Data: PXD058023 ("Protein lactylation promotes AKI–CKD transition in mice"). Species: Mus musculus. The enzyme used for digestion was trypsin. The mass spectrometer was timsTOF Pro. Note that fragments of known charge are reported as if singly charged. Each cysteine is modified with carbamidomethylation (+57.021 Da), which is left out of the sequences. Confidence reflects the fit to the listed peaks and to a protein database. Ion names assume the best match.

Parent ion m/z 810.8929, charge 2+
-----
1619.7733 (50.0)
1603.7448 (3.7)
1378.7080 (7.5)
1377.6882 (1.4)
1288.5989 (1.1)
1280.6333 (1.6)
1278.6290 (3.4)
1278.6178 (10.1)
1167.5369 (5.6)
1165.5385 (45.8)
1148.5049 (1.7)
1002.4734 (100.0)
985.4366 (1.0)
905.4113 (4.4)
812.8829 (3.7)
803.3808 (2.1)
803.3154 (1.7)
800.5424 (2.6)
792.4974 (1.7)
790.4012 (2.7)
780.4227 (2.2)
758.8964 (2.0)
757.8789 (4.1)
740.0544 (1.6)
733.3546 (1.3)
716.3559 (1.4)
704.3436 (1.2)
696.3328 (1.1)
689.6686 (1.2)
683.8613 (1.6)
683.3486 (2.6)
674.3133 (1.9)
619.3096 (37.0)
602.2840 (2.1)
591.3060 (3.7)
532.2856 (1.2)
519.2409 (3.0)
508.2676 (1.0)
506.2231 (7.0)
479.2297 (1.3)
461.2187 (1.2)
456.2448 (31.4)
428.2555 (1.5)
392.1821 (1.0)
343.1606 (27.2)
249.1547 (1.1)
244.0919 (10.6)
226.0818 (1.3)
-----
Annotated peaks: 226.08 b2-H2O | 244.09 b2 | 343.16 b3 | 456.24 b4 | 519.24 y4 | 602.28 b5-NH3 | 619.31 b5 | 716.36 b6 | 790.40 y6 | 905.41 y7 | 985.44 y8-NH3 | 1002.47 y8 | 1148.50 y9-NH3 | 1165.54 y9 | 1278.62 y10 | 1377.69 y11
Best hit: DQVIYPDGK(+86.04)EDQK
Match confidence: 90%
Modifications: hydroxyisobutyrylation on K9; Monoisotopic mass: 1619.7679 Da; Error: +2.1 ppm; Matched intensity: 69%; Cleavages seen: 7 of 12; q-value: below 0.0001; Protein: ATP-binding cassette sub-family D member 3 (Abcd3, P55096); Location: 521-533; Neutral mass: 1619.771 Da; Stretches of unproven order: D1-Q2, G8-K9, E10-K13